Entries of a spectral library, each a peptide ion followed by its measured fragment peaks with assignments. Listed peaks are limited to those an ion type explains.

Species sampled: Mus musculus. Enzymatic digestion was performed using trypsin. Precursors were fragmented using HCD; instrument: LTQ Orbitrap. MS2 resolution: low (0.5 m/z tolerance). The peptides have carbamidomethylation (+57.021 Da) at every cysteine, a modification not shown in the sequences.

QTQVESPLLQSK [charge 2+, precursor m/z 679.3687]
129.07	89	y1-H2O
147.13	32	y1
202.12	41	a2
212.17	43	b2-H2O
216.12	21	y2-H2O
230.19	43	b2
234.13	95	y2
340.17	51	b3-H2O
341.18	100	b3-NH3
344.25	25	y3-H2O
345.24	37	y3-NH3
358.18	21	b3
362.27	57	y3
439.22	21	b4-H2O
440.16	37	b4-NH3
475.33	52	y4
568.31	26	b5-H2O
670.49	93	parent-H2O 2+
685.43	84	y6
686.43	35	y6 M+1
772.49	78	y7
773.51	42	y7 M+1
865.43	22	b8-H2O
901.55	82	y8
902.50	57	y8 M+1
1000.57	76	y9
1001.63	35	y9 M+1
1111.62	23	y10-NH3
1128.71	24	y10
Est. probability: 99%